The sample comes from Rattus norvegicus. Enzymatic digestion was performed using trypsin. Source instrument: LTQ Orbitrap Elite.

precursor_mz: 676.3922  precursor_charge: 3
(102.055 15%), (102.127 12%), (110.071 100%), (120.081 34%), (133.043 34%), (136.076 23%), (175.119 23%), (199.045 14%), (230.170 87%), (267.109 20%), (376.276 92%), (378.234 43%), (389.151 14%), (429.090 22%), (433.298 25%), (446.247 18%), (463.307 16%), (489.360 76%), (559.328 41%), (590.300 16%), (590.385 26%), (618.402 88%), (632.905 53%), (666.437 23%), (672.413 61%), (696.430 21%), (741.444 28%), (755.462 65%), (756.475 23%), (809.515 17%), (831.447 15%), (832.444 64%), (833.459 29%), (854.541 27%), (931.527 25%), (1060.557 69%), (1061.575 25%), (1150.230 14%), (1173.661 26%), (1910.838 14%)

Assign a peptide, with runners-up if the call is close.
[+229.1629]-DTLLC[+57.0215]VEIVHELK[+229.1629]
Assignment confidence: almost certain, 99%

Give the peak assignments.
102.055 is immonium E, 110.071 is immonium H, 133.043 is immonium C(cam), 230.170 is intact tag, 267.109 is int. HE, 376.276 is y1+, 378.234 is y4++, 389.151 is int. C[+57.0215]VE, 446.247 is b2+, 489.360 is y2+, 559.328 is b3+, 618.402 is y3+, 672.413 is b4+, 755.462 is y4+, 832.444 is b5+, 1060.557 is b7+

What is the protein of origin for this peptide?
Cap-specific mRNA (nucleoside-2'-O-)-methyltransferase 1 (Cmtr1, Q5U2Z5), residues 633 to 645.

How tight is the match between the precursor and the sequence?
The error is +0.5 ppm, given a calculated m/z of 676.3919.

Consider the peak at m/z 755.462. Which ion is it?
m/z 755.462: y4+, the last 4 residues (HELK), charge 1+.

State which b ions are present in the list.
b2, b3, b4, b5 and b7.